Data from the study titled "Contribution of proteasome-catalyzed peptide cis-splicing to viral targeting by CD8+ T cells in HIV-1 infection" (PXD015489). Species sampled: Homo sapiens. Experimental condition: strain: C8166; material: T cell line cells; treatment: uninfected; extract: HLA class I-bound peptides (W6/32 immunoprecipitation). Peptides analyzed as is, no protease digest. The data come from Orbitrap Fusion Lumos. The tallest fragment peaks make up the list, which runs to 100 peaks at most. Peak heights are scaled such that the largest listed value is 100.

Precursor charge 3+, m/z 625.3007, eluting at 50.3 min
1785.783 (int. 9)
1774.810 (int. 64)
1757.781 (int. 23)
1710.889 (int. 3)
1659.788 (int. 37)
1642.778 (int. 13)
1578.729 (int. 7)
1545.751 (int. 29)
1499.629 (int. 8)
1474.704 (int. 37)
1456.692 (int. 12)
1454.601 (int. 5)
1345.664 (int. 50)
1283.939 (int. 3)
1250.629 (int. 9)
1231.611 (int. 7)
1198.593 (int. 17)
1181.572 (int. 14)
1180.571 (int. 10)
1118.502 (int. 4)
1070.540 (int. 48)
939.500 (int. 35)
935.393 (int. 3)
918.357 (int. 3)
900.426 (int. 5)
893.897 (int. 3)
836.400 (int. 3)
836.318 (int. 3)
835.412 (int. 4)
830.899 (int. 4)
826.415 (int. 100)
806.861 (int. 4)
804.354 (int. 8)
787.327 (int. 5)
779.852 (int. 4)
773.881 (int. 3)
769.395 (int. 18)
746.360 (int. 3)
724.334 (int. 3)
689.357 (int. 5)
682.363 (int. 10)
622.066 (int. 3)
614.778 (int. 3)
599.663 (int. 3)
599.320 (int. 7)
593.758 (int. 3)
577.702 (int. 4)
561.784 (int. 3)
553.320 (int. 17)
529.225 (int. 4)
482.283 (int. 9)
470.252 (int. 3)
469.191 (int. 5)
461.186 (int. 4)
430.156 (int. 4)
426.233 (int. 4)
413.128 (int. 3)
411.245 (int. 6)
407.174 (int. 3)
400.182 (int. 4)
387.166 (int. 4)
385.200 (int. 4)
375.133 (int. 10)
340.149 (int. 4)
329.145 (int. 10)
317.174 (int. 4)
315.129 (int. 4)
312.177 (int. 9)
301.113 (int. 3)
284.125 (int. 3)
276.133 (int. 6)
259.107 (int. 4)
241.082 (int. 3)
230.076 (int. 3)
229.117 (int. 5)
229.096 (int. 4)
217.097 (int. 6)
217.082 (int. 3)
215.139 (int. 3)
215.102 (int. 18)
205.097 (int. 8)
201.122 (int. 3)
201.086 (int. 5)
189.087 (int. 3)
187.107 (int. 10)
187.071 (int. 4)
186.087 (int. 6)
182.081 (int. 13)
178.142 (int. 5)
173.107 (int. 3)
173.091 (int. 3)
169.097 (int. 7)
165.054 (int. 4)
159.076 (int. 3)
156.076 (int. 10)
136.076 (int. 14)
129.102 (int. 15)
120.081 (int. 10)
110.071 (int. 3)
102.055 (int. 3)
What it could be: {"VDNAEFQMLGSEAAVRH": "secure"}
Modified residues: none | Chemical formula: C79H124N24O27S | Error: +0.8 ppm | Explained intensity: 70% | Backbone bonds with an ion: 16 of 16 | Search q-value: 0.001
Annotation:
mz,ion
102.055,imm. E
110.071,imm. H
120.081,imm. F
156.076,y1
173.091,int AE-CO
186.087,int NA
187.107,a2
189.087,int SE-CO
201.086,int AE
215.102,b2
217.082,int SE
230.076,int DN
276.133,int FQ
301.113,int DNA
312.177,y2
315.129,int NAE
329.145,b3
385.200,y7 2+
400.182,b4
407.174,int FQM
411.245,y3
430.156,int DNAE
470.252,y9 2+
482.283,y4
529.225,b5
553.320,y5
682.363,y6
769.395,y7
787.327,b7-NH3
804.354,b7
826.415,y8
918.357,b8-NH3
935.393,b8
939.500,y9
1070.540,y10
1181.572,y11-NH3
1198.593,y11
1345.664,y12
1456.692,y13-H2O
1474.704,y13
1545.751,y14
1659.788,y15
1757.781,y16-NH3
1774.810,y16